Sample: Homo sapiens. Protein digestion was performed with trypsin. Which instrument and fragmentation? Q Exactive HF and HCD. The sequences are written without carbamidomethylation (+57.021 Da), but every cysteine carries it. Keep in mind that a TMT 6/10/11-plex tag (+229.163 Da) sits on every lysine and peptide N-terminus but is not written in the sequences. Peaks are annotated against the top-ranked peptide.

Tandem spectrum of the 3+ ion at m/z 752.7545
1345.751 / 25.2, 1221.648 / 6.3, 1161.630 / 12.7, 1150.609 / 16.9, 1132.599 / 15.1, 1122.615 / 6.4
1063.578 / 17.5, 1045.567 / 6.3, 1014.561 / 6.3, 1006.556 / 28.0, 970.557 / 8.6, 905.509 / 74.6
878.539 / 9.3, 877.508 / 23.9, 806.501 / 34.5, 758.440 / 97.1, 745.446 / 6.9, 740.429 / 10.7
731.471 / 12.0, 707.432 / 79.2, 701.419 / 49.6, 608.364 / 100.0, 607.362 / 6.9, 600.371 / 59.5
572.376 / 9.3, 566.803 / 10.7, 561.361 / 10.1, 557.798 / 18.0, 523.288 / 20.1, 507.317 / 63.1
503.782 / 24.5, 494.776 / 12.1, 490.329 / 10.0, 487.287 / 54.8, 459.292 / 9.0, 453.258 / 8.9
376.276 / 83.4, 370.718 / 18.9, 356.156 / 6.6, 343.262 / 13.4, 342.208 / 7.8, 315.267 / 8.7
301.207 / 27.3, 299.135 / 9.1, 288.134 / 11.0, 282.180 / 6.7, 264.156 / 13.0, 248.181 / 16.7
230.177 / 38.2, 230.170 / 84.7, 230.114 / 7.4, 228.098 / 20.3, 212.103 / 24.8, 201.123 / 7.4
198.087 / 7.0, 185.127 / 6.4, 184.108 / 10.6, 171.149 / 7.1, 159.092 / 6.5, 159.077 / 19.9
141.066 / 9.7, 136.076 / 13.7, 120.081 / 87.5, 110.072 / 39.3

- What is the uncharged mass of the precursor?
  From (m/z − 1.00728) × 3 we get 2255.242 Da.

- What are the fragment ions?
  376.276 (y1 +K); 507.317 (y2 +M); 608.364 (y3 +T); 707.432 (y4 +V); 806.501 (y5 +V); 301.207 (b1 +A); 487.287 (b2 +W); 600.371 (b3 +I); 701.419 (b4 +T); 758.440 (b5 +G); 905.509 (b6 +F); 1006.556 (b7 +T); 1063.578 (b8 +G); 1150.609 (b9 +S); 1221.648 (b10 +A); 740.429 (b5-H2O); 1045.567 (b8-H2O); 1132.599 (b9-H2O); 459.292 (a2); 572.376 (a3); 877.508 (a6); 1122.615 (a9); 141.066 (int TG-H2O); 159.077 (int TG); 201.123 (int VT); 212.103 (int AGT-H2O); 230.114 (int AGT); 120.081 (F immonium); 159.092 (W immonium); 230.170 (intact tag)

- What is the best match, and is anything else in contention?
  AWITGFTGSAGTAVVTMK (near certain, 99%)

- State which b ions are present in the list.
  b1, b2, b3, b4, b5, b6, b7, b8, b9 and b10.